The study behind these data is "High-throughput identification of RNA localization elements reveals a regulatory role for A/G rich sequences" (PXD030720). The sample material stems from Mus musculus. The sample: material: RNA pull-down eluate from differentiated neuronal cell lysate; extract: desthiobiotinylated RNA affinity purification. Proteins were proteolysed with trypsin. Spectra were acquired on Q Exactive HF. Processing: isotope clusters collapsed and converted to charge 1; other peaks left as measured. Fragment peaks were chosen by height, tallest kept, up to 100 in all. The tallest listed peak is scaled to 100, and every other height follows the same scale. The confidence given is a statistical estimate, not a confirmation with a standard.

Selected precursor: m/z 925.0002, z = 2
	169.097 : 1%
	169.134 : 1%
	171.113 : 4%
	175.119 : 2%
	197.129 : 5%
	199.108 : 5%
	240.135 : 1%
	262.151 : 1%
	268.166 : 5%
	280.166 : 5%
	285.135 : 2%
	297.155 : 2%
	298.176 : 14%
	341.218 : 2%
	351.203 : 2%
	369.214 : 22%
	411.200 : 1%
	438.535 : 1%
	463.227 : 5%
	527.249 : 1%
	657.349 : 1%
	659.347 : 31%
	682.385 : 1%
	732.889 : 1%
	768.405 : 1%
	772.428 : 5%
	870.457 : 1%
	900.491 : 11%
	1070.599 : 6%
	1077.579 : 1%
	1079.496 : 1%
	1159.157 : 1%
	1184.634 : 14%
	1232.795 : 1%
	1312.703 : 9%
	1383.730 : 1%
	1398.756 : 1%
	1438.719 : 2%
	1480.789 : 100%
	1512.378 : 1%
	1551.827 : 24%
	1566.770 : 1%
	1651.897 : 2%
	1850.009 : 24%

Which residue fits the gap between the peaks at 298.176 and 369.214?
Taking the difference yields 71.038, in agreement with alanine (A), residue mass 71.037.

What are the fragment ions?
169.097: AP internal
169.134: PV-28 internal
171.113: a2
175.119: y1
197.129: PV internal
199.108: b2
240.135: APA internal
262.151: y2
268.166: PVA internal
280.166: b3-18
297.155: PAQ internal
298.176: b3
341.218: a4
351.203: b4-18
369.214: b4
411.200: PAQN internal
463.227: y4
659.347: y6
772.428: y7
900.491: y8
1070.599: y10
1077.579: b11
1184.634: y11
1312.703: y12
1383.730: y13
1480.789: y14
1551.827: y15

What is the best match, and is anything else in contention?
TPVAPAQNGIQLPVSNSR
P(correct): 99%
Other candidates: none

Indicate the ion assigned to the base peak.
Ion: y14. m/z: 1480.789. Corresponds to the last 14 residues (PAQNGIQLPVSNSR), charge 1+.

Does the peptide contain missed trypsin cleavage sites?
No site was missed.

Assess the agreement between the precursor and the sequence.
The theoretical m/z is 925.0000, which gives an error of +0.3 ppm.

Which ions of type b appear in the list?
b2, b3, b4 and b11.